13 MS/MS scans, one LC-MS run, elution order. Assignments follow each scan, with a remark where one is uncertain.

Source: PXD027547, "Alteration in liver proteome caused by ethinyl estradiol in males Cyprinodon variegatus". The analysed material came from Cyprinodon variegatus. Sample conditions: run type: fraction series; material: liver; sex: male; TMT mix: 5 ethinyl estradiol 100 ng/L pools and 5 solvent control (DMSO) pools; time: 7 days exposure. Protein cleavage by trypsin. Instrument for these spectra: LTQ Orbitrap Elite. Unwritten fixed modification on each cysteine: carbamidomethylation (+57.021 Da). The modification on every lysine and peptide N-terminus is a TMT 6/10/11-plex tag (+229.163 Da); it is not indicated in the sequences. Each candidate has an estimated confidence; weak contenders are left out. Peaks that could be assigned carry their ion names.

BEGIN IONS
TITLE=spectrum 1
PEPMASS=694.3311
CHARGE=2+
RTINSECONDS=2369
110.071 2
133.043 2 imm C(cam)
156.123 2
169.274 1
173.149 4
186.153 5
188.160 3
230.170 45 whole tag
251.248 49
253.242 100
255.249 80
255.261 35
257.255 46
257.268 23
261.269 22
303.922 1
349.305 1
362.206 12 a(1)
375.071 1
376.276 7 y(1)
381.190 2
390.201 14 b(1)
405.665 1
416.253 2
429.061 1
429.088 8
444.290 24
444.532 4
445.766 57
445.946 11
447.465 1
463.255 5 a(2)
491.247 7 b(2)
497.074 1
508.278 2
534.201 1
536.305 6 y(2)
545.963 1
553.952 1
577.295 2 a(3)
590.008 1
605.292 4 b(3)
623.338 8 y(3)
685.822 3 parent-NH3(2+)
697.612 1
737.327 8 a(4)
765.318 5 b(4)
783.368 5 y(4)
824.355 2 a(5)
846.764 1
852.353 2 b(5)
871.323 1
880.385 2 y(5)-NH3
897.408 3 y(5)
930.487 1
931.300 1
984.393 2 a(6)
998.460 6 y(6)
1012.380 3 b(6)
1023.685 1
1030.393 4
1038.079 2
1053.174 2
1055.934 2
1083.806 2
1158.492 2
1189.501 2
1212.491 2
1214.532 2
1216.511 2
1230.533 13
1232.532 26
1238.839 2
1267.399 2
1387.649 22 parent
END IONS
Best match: CTNCSCK, 85% / another sequence or form, 15%
Error: +1.2 ppm
Intensity explained: 24%
Source protein: Metallothionein (A0A3Q2FS41)
Residues: 19-25
Observed mass: 1386.648 Da

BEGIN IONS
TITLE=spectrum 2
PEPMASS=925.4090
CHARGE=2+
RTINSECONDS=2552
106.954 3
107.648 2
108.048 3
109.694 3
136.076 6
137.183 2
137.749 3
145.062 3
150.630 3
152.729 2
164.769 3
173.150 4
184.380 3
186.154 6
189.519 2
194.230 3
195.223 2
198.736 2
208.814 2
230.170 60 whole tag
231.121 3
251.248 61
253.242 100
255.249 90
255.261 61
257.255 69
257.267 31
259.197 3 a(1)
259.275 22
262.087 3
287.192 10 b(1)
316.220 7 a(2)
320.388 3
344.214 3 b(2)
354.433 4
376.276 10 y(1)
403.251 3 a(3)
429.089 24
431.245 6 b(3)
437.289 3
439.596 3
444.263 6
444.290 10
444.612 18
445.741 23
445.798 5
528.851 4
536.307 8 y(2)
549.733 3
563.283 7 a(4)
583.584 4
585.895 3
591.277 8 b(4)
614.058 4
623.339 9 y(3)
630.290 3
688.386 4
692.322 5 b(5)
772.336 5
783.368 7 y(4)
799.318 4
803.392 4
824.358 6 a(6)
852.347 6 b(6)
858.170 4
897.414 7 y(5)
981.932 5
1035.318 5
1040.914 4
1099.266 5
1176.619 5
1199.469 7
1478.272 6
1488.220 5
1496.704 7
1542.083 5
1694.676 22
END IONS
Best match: GGSCTCTNCSCK, 90%
Error: +2.3 ppm
Intensity explained: 19%
Source protein: Metallothionein (A0A3Q2FS41)
Residues: 14-25
Observed mass: 1848.803 Da

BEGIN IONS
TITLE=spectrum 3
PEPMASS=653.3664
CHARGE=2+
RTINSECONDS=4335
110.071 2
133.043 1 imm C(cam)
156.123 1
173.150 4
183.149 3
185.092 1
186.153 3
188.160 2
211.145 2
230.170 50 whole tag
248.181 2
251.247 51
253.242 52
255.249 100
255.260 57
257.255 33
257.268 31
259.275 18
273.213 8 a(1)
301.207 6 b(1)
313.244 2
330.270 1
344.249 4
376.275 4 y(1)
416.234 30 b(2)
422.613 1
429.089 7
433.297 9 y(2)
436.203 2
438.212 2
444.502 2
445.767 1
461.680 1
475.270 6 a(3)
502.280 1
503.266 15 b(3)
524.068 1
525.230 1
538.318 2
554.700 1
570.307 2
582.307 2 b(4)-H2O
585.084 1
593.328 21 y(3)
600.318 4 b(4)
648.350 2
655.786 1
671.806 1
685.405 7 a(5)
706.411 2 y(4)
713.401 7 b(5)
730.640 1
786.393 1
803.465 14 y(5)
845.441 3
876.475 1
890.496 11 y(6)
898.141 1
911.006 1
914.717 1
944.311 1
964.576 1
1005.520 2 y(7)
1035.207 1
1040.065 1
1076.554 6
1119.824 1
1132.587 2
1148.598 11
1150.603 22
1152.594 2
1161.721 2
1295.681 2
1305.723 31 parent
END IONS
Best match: ADSPICGK, 99%
Error: +1.4 ppm
Intensity explained: 33%
Observed mass: 1304.718 Da

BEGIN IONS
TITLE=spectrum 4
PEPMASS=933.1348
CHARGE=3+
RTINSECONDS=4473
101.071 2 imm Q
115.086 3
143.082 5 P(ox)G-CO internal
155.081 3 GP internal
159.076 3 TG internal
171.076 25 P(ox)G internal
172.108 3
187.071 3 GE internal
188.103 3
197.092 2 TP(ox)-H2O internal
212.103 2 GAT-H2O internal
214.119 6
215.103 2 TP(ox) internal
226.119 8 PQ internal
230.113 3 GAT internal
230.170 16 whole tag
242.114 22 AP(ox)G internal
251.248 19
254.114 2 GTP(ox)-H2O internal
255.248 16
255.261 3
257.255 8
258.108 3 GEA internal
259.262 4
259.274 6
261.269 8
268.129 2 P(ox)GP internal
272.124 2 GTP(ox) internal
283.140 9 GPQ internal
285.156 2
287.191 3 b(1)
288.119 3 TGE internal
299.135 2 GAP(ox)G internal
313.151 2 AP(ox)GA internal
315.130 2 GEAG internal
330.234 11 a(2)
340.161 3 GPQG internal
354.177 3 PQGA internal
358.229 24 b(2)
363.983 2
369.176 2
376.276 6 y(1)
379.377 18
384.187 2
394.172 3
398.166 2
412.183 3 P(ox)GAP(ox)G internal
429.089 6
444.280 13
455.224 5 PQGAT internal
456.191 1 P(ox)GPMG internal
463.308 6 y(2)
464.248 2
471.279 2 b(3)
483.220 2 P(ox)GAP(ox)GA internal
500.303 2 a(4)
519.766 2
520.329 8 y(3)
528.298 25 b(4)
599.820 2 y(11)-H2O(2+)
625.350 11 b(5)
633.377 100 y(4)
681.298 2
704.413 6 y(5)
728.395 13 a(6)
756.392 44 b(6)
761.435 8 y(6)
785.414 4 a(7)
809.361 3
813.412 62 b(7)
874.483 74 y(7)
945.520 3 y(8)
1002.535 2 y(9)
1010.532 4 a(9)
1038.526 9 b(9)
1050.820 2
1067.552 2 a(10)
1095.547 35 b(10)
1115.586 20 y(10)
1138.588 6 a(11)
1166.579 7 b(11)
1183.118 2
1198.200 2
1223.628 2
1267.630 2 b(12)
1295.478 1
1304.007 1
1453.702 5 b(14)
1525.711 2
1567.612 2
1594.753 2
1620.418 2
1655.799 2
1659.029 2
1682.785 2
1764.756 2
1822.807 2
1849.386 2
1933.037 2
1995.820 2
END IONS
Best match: GAP(ox)GPMGPQGATGEAGTP(ox)GAP(ox)GAP(ox)GSK, 90%
Error: +2.6 ppm
Intensity explained: 79%
Source protein: Collagen, type I, alpha 1b (A0A3Q2E2Q0)
Residues: 424-450
Observed mass: 2796.383 Da

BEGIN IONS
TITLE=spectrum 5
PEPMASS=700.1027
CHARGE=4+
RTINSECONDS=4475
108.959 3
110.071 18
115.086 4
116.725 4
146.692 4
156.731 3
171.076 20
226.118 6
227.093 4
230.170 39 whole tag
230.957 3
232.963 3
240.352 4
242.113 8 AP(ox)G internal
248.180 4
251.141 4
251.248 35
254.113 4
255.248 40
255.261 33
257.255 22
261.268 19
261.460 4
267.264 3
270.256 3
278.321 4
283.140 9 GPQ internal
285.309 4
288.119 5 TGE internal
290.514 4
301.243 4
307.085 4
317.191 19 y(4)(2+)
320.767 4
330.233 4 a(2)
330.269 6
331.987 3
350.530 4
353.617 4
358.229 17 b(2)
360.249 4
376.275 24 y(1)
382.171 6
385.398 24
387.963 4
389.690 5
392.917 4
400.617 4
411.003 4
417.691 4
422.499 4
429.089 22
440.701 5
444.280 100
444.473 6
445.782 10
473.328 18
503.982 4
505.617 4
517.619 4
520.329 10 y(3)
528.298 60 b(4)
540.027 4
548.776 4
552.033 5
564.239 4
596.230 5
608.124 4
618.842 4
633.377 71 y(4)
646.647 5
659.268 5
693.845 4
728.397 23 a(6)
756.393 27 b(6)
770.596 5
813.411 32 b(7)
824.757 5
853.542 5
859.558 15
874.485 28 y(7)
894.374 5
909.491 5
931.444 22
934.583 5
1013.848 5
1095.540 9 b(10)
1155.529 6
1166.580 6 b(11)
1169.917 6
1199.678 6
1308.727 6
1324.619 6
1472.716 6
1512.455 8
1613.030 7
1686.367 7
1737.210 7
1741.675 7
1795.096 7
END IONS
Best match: GAP(ox)GPMGPQGATGEAGTP(ox)GAP(ox)GAP(ox)GSK, 40% / another sequence or form, 60%
Observed mass: 2796.382 Da

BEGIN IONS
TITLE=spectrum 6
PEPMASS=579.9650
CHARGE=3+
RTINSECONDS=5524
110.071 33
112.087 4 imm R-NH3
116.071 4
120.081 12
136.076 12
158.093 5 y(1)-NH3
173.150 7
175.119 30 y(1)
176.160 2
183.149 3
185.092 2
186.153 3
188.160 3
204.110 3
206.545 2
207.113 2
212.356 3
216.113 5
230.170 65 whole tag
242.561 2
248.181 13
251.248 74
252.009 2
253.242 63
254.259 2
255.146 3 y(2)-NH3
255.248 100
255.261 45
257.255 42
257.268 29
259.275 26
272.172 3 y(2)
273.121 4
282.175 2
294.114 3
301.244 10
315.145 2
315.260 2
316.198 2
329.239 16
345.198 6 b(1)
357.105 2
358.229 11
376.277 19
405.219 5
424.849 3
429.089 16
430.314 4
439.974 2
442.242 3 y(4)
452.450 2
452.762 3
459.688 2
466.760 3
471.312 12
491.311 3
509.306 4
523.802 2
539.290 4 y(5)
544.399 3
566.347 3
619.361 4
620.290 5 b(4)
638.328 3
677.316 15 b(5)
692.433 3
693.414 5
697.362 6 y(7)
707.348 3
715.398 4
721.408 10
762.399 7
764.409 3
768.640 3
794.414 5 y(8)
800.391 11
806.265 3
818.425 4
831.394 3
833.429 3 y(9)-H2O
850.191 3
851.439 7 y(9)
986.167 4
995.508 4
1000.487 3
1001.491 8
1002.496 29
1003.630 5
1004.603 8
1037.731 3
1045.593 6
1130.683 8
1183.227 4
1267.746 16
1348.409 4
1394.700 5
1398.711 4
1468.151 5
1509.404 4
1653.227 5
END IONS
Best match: DGMSGLPGPTGPP(ox)GPR, 40% / another sequence or form, 60%
Observed mass: 1736.873 Da

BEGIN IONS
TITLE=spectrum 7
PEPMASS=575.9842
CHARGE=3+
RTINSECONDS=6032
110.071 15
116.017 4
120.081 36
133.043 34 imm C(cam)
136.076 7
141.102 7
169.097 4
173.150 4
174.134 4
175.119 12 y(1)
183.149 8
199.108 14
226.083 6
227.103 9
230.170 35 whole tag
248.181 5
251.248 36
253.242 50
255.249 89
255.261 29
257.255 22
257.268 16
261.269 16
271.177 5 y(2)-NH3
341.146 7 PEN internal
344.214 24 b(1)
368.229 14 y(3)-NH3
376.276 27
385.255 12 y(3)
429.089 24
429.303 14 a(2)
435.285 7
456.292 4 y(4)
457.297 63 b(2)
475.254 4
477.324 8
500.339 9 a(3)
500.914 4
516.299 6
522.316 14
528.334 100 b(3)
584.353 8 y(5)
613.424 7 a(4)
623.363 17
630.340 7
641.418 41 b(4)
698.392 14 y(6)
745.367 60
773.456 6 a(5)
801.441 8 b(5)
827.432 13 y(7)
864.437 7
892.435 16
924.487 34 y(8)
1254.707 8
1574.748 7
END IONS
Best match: NLALCPENQAPIR as its M+1 isotope, 99%
Intensity explained: 44%
Source protein: Junction plakoglobin a (A0A3Q2EG32)
Residues: 496-508
Observed mass: 1724.931 Da (M+1 peak)

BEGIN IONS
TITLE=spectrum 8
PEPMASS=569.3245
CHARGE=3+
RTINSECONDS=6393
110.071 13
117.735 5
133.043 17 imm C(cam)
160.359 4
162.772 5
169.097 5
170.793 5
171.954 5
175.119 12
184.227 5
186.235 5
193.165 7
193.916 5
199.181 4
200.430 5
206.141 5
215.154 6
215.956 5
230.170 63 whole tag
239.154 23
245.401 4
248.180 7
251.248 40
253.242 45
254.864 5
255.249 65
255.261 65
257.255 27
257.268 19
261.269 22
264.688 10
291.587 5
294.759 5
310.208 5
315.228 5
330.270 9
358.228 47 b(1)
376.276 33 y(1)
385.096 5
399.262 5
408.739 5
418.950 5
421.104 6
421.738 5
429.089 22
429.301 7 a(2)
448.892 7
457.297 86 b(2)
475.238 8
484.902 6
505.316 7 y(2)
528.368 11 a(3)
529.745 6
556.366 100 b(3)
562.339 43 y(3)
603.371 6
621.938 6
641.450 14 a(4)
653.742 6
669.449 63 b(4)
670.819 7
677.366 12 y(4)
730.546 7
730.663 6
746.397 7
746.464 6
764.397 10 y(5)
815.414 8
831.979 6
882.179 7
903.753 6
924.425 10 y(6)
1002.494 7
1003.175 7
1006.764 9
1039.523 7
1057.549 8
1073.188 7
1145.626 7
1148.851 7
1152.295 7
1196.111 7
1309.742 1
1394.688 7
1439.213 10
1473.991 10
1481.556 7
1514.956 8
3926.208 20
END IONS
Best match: QVVLICSN(deam)GEK, 99%
Error: +1.8 ppm
Intensity explained: 41%
Source protein: Probable imidazolonepropionase (A0A3Q2FY18)
Residues: 14-24
Observed mass: 1704.952 Da

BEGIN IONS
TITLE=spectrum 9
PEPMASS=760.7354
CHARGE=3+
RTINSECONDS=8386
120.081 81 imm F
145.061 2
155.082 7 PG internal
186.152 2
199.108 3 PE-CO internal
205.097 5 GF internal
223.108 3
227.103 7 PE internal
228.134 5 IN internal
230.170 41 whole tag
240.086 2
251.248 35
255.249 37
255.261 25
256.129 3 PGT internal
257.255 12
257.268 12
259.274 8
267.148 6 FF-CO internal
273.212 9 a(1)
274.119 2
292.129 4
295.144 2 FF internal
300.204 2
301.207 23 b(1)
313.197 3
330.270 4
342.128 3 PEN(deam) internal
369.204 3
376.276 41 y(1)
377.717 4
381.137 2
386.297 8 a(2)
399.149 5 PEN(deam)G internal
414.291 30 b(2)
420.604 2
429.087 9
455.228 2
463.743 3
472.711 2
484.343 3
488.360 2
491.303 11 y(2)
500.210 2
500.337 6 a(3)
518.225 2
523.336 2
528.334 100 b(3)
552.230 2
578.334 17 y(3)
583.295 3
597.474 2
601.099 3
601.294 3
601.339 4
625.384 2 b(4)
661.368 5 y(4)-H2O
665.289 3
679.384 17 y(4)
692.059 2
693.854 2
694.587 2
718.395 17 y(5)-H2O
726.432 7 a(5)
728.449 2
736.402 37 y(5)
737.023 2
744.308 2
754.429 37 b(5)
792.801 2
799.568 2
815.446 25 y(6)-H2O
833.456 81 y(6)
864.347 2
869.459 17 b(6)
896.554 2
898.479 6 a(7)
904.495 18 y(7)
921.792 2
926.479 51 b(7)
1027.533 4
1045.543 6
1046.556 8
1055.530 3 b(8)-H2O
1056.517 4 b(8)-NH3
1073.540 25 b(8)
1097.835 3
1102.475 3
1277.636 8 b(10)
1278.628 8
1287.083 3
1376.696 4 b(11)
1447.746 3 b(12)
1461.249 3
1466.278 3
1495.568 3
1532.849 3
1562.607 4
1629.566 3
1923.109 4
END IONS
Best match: AINPEN(deam)GFFGVAPGTSDK, 99%
Error: +0.2 ppm
Intensity explained: 73%
Source protein: phosphoenolpyruvate carboxykinase (GTP) (A0A3Q2FEZ2)
Residues: 334-351
Observed mass: 2279.184 Da

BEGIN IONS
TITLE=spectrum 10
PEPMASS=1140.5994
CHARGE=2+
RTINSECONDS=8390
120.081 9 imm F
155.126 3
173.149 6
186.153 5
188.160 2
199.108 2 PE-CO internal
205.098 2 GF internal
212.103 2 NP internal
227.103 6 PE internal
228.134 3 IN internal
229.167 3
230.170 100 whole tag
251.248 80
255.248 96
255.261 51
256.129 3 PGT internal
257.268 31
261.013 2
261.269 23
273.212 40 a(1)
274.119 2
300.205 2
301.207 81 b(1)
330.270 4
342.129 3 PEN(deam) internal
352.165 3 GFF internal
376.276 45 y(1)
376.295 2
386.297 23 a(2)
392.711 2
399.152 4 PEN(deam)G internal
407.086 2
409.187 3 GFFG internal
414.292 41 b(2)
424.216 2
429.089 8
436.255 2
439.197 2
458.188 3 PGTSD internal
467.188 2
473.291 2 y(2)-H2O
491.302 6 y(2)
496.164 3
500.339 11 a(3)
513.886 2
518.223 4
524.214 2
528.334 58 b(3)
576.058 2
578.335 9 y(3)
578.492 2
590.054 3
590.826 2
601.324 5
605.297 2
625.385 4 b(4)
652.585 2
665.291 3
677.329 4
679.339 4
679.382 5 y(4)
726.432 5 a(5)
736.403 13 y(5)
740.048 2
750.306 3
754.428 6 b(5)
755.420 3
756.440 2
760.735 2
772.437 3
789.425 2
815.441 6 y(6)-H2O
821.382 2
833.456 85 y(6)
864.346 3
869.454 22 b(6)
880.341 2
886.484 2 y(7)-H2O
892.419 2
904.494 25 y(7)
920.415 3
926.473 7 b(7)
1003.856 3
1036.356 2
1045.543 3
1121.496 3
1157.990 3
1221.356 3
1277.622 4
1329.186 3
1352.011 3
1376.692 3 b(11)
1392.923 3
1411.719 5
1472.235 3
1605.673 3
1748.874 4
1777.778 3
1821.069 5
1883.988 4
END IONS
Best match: AINPEN(deam)GFFGVAPGTSDK, 99%
Error: +0.1 ppm
Intensity explained: 58%
Source protein: phosphoenolpyruvate carboxykinase (GTP) (A0A3Q2FEZ2)
Residues: 334-351
Observed mass: 2279.184 Da

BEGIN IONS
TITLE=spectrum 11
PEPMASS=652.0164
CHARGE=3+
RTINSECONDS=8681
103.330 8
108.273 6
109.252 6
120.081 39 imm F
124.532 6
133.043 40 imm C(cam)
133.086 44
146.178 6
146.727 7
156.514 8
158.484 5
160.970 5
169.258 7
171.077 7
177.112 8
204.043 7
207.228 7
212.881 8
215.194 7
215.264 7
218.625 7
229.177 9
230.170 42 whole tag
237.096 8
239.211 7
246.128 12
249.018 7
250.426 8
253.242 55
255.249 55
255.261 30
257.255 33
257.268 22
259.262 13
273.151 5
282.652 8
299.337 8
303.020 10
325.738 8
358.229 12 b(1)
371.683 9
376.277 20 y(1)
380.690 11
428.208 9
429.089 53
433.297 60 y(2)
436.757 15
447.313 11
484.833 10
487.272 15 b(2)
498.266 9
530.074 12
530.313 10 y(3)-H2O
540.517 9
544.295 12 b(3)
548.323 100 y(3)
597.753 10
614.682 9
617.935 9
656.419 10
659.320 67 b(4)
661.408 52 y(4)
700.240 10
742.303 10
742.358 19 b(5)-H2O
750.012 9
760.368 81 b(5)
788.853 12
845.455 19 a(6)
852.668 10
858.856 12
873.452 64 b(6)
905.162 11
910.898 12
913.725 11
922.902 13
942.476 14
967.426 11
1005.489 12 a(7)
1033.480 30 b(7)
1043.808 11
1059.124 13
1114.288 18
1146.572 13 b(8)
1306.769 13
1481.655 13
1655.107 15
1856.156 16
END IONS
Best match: QEGDTLCLFIN(deam)GK, 90%
Error: -0.5 ppm
Intensity explained: 44%
Source protein: Aldehyde oxidase 6 (A0A3Q2DJQ9)
Residues: 5-17
Observed mass: 1953.027 Da

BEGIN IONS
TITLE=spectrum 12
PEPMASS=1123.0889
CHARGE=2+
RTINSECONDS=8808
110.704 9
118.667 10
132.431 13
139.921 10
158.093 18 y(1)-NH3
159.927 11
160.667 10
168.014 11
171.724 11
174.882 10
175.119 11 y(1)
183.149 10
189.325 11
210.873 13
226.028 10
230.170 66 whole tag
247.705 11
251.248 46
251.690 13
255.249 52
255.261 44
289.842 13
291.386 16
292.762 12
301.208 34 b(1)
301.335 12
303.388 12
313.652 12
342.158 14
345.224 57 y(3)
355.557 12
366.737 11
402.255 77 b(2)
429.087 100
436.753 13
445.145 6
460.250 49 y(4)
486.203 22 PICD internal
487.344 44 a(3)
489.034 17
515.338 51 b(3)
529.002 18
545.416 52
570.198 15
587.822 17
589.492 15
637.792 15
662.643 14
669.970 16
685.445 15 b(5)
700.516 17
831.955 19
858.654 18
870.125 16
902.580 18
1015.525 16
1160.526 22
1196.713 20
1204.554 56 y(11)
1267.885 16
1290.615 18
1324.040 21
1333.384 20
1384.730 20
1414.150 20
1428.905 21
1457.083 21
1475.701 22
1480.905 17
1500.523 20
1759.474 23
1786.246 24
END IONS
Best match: ATLIGQLN(deam)GTTPICDDIGR, 65% / another sequence or form, 35%
Observed mass: 2244.163 Da

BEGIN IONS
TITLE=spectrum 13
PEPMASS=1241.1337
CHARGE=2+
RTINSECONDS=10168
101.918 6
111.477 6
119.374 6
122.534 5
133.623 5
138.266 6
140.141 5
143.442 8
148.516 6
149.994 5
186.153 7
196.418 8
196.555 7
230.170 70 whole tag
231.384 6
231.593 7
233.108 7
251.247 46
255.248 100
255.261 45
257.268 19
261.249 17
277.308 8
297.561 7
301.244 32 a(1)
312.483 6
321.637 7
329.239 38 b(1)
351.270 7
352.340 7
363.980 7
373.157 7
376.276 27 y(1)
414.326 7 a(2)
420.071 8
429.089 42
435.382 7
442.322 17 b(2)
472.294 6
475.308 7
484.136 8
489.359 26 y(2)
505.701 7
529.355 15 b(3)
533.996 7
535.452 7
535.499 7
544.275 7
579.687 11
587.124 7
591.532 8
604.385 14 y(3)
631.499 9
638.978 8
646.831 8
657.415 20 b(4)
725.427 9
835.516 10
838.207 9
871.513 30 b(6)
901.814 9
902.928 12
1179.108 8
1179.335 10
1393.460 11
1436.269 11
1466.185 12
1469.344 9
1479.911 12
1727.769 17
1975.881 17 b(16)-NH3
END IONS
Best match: VLSQVDISN(deam)GMDWSDDLK, 80% / another sequence or form, 20%
Observed mass: 2480.253 Da